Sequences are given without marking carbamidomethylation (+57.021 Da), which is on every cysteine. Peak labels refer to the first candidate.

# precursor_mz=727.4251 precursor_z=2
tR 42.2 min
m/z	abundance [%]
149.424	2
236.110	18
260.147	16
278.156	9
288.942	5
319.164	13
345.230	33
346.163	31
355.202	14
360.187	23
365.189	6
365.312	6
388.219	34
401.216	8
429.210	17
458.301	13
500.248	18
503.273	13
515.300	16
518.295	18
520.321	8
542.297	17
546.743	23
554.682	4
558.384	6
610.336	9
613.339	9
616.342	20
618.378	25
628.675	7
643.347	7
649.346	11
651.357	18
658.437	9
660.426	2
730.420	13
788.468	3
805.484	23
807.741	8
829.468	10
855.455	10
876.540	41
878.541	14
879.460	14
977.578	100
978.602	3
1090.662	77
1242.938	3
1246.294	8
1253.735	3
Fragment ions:
y3 345.230
y4 458.301
y6 658.437
y7 805.484
y8 876.540
y9 977.578
y10 1090.662
y11 1253.735
b6 649.346
y7-NH3 788.468
b8-H2O 879.460
Candidates, best first:
* SLYLTAFTVIGIR (confidence 99%)
PTMs: none
Elemental formula: C69H112N16O18
Calculated mass: 1452.8341 Da
Matched intensity: 40%
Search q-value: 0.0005
Protein match: Complement C5 (C5, P01031)
Protein positions: 1141-1153
Protein's organism: Homo sapiens
Precursor neutral mass: 1452.836 Da
Residues the ladder does not order: S1-L2, T8-V9, G11-R13

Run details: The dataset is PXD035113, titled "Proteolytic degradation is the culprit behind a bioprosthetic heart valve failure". The sample was prepared from Homo sapiens. Proteolysis was carried out with trypsin. The instrument in this experiment was maXis.